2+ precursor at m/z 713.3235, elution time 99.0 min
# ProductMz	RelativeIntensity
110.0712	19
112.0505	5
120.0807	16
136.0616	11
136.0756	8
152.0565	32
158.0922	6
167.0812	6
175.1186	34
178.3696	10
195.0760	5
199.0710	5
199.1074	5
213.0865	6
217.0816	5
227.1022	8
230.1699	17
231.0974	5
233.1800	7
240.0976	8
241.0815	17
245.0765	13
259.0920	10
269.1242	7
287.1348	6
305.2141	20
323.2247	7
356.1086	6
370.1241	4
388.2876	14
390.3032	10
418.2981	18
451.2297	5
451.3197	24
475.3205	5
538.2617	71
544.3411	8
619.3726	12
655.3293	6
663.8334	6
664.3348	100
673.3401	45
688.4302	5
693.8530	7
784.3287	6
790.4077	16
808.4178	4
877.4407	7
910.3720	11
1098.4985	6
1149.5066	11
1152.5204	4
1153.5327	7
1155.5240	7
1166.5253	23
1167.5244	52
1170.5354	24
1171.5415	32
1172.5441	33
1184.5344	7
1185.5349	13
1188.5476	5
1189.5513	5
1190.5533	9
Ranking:
1. [+304.2071]-LGS[+79.9663]MDSFER, 99%
Molecular formula: C51[13C]7H94N13[15N]2O22PS | Precursor error: -0.5 ppm | Bond coverage: 6 of 8 | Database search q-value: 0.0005 | From protein: TBC1 domain family member 4 (Tbc1d4, Q8BYJ6) | Neutral mass: 1424.632 Da
Peak labels:
- imm. F, 120.08
- y1-NH3, 158.09
- y1, 175.12
- y2-NH3, 287.13
- cleaved tag, 305.21
- a1, 390.30
- b1, 418.30
- y3, 451.23
- b2, 475.32
- y4, 538.26
- b3-H3PO4, 544.34
- precursor-H3PO4++, 664.33
- y6, 784.33
- b5-H3PO4, 790.41
- b6-H3PO4, 877.44
- y8-H3PO4, 910.37

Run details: Sample: Mus musculus. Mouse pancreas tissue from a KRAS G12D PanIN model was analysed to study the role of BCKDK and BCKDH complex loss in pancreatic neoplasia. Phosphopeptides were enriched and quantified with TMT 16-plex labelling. Digest: trypsin. The instrument was Orbitrap Fusion Lumos, and the fragmentation method was HCD.